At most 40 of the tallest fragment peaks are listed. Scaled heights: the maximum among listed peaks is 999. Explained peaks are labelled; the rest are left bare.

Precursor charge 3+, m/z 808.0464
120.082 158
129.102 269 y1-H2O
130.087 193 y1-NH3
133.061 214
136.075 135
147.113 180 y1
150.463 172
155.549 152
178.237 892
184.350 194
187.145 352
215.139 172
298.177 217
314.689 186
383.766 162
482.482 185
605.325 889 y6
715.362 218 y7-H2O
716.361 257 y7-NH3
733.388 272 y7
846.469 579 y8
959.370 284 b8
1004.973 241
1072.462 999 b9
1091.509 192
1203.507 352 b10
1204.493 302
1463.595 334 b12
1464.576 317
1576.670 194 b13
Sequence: DQDEEDRAIMMELLQSGKGEK
How sure: strong, 90%
Chemical formula: C98H164N28O39S2
Calculated mass: 2421.1152 Da
Mass error: +0.9 ppm
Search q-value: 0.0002
Source protein: Nuclear export mediator factor NEMF (LOC113504953, A0A7E5WRL0)

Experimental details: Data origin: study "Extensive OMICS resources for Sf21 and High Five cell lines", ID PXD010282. The study's record names Spodoptera frugiperda and Trichoplusia ni. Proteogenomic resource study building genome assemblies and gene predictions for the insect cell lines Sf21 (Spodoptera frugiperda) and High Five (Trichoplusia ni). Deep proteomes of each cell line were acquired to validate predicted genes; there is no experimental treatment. Sample conditions: strain: High Five; material: cells; extract: tryptic peptides, high pH reversed-phase prefractionated; method: MaxQuant Andromeda peak list, HCD FTMS. Cleaved with trypsin. Note that fragments of known charge are reported as if singly charged.